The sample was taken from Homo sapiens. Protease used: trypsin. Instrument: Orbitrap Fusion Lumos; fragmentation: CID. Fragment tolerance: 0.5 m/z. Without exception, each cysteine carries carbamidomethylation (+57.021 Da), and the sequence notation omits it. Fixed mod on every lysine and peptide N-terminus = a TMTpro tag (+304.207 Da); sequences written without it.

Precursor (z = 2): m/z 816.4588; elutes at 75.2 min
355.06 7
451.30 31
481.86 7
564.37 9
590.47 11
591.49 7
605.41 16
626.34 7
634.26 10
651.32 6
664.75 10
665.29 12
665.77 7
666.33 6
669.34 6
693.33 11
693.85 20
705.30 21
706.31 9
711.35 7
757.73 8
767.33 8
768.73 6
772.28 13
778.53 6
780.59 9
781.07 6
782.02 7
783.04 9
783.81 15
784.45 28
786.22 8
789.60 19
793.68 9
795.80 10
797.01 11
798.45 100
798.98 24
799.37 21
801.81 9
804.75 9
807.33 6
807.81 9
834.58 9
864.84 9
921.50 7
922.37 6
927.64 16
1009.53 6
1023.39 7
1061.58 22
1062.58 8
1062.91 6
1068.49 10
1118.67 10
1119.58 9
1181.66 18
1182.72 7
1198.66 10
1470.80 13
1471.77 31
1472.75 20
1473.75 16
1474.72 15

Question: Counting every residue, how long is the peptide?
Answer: 9 amino acid residues.

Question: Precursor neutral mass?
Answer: Neutral mass = 2 × (m/z − 1.00728) = 1630.903 Da.

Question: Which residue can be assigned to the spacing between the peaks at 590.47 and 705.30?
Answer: Measured gap 114.83 versus residue mass 115.03: a match to aspartate (D).

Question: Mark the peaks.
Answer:
* 451.30 = y1
* 564.37 = y2
* 711.35 = y3
* 798.45 = y4
* 927.64 = y5
* 1198.66 = y8
* 590.47 = b3
* 705.30 = b4
* 834.58 = b5
* 921.50 = b6
* 1068.49 = b7
* 1181.66 = b8
* 693.33 = y3-H2O
* 706.31 = b4 13C
* 1182.72 = b8 13C

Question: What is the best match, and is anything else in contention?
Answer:
1. EGVDESFIK (0.99)

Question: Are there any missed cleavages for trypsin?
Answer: Count: 0.